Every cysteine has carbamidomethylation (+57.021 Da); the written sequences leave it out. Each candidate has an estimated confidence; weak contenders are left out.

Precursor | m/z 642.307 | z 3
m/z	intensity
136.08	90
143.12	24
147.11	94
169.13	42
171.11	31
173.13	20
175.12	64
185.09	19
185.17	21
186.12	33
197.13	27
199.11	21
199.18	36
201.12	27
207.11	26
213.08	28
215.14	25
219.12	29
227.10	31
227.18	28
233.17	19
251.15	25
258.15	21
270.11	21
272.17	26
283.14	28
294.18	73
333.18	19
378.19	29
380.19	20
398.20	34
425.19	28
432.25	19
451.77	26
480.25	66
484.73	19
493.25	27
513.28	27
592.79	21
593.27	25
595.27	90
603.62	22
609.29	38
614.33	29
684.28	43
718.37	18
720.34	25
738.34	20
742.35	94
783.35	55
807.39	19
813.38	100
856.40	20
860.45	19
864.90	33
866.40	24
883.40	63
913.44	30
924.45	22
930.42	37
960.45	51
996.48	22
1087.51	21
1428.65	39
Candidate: VPDGKPENQFAFN(deam)GEFK - very high
Calculated monoisotopic mass: 1923.9003 Da
Bond coverage: 11 of 16
Organism: Homo sapiens
Order taken from the database: G4-K5, P6-Q9, G14-E15
Ions assigned: 147.11 (y1+), 169.13 (a2+), 197.13 (b2+), 270.11 (int PDG), 294.18 (y2+), 398.20 (int PDGK), 480.25 (y4+), 593.27 (y10-NH3++), 595.27 (y5+), 609.29 (y16+++), 742.35 (y6+), 807.39 (y14++), 813.38 (y7+), 864.90 (y15++), 960.45 (y8+), 1428.65 (y12+)

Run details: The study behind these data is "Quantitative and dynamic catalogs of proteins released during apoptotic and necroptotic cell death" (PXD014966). The analysed material came from Homo sapiens. Digestion was done with trypsin. Fragmentation method: HCD.